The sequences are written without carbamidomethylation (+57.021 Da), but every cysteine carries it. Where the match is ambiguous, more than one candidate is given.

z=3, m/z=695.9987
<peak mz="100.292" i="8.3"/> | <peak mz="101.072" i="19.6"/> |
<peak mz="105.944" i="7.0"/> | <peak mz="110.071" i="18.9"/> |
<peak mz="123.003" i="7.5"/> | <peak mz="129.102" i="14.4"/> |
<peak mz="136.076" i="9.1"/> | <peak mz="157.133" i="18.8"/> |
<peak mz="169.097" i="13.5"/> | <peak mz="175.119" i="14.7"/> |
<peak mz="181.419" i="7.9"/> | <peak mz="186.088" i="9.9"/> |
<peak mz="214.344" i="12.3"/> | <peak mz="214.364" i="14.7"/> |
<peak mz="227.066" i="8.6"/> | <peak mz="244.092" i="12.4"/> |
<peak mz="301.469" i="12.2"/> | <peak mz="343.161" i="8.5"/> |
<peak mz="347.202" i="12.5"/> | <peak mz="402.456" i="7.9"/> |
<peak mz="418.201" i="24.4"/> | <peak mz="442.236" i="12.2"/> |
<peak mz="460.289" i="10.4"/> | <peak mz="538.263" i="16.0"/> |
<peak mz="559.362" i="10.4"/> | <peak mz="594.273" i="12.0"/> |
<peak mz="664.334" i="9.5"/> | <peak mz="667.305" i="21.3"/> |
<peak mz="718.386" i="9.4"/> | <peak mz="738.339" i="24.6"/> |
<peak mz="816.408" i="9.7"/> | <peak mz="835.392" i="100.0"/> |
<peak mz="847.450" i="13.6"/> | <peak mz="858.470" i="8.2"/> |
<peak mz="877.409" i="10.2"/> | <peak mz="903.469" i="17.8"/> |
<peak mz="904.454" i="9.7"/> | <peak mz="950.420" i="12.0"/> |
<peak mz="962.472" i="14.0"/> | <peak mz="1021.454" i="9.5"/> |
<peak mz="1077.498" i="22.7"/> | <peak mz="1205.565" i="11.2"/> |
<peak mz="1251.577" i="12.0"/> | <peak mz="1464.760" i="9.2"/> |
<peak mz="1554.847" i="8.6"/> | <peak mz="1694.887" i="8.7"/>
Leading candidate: VDQALHTQTAADPAEEYAR - 0.99
Chemical formula: C88H136N26O33
Error: -1.0 ppm
Measured neutral mass: 2084.974 Da
Identified fragments:
<peak mz="100.292" i="8.3"/> ? | <peak mz="101.072" i="19.6"/> Q immonium |
<peak mz="105.944" i="7.0"/> ? | <peak mz="110.071" i="18.9"/> H immonium |
<peak mz="123.003" i="7.5"/> ? | <peak mz="129.102" i="14.4"/> ? |
<peak mz="136.076" i="9.1"/> Y immonium | <peak mz="157.133" i="18.8"/> ? |
<peak mz="169.097" i="13.5"/> internal-PA | <peak mz="175.119" i="14.7"/> y1 |
<peak mz="181.419" i="7.9"/> ? | <peak mz="186.088" i="9.9"/> ? |
<peak mz="214.344" i="12.3"/> ? | <peak mz="214.364" i="14.7"/> ? |
<peak mz="227.066" i="8.6"/> ? | <peak mz="244.092" i="12.4"/> internal-DQ |
<peak mz="301.469" i="12.2"/> ? | <peak mz="343.161" i="8.5"/> b3 |
<peak mz="347.202" i="12.5"/> ? | <peak mz="402.456" i="7.9"/> ? |
<peak mz="418.201" i="24.4"/> y7^2 | <peak mz="442.236" i="12.2"/> ? |
<peak mz="460.289" i="10.4"/> ? | <peak mz="538.263" i="16.0"/> y4 |
<peak mz="559.362" i="10.4"/> ? | <peak mz="594.273" i="12.0"/> ? |
<peak mz="664.334" i="9.5"/> b6 | <peak mz="667.305" i="21.3"/> y5 |
<peak mz="718.386" i="9.4"/> ? | <peak mz="738.339" i="24.6"/> y6 |
<peak mz="816.408" i="9.7"/> ? | <peak mz="835.392" i="100.0"/> y7 |
<peak mz="847.450" i="13.6"/> ? | <peak mz="858.470" i="8.2"/> ? |
<peak mz="877.409" i="10.2"/> ? | <peak mz="903.469" i="17.8"/> ? |
<peak mz="904.454" i="9.7"/> ? | <peak mz="950.420" i="12.0"/> y8 |
<peak mz="962.472" i="14.0"/> ? | <peak mz="1021.454" i="9.5"/> y9 |
<peak mz="1077.498" i="22.7"/> ? | <peak mz="1205.565" i="11.2"/> ? |
<peak mz="1251.577" i="12.0"/> ? | <peak mz="1464.760" i="9.2"/> ? |
<peak mz="1554.847" i="8.6"/> ? | <peak mz="1694.887" i="8.7"/> ?

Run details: Species sampled: Sus scrofa domesticus. The protease here was trypsin. Fragmentation was carried out by HCD, with Q Exactive HF as the instrument.